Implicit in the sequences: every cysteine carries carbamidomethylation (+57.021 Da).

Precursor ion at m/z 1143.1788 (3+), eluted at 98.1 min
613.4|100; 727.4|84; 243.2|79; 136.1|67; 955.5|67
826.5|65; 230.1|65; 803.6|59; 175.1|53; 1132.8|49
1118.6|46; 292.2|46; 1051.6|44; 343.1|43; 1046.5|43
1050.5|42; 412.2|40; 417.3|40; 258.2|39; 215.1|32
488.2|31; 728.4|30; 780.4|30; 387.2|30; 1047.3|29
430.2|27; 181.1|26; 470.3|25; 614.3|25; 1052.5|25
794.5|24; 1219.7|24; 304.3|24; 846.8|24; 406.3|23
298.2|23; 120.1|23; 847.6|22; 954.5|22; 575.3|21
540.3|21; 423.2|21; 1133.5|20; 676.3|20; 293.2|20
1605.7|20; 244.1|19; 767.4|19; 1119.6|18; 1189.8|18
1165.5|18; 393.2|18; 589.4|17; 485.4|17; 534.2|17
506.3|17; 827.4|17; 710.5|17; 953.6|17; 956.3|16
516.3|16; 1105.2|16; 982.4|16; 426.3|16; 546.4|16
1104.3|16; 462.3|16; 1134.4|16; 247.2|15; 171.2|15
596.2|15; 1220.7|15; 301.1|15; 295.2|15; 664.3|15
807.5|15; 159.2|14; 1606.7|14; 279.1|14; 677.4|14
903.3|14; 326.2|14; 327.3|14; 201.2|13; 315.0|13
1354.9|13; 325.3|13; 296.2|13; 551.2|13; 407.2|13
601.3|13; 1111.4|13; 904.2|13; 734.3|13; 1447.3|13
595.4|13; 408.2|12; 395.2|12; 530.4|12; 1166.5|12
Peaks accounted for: 175.1: y1, 304.3: y2, 417.3: y3, 516.3: y4, 613.4: y5, 727.4: y6, 826.5: y7, 955.5: y8, 1118.6: y9, 1219.7: y10, 1605.7: y13, 803.6: y13^2, 230.1: b2, 343.1: b3, 430.2: b4, 664.3: b6, 982.4: b9, 1105.2: b19^2, 595.4: y5-H2O, 325.3: b3-H2O, 326.2: b3-NH3, 412.2: b4-H2O, 575.3: b5-H2O, 120.1: Imm-F, 136.1: Imm-Y, 614.3: y5 isotope, 728.4: y6 isotope, 827.4: y7 isotope, 1119.6: y9 isotope, 1220.7: y10 isotope, 1606.7: y13 isotope
Candidates:
- NDLSYAGNFLNM[Oxidation]MFSTPCETYEVNPVLER (50%)
- NDLSYAGNFLNMM[Oxidation]FSTPCETYEVNPVLER (50%)
Positional isomers that this scan does not fully resolve.
Precursor neutral mass: 3426.515 Da

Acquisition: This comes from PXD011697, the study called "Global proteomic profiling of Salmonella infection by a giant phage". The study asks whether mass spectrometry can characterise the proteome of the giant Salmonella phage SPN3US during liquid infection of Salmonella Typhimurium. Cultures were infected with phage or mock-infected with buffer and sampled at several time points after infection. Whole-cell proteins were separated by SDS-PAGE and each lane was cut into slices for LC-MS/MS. Sample conditions: organism: Salmonella enterica serovar Typhimurium; material: cells; medium: M9CA medium with glucose. Digestion of the proteins employed trypsin. Run on Orbitrap Fusion Lumos. The fragment scans are low resolution (about ±0.5 m/z).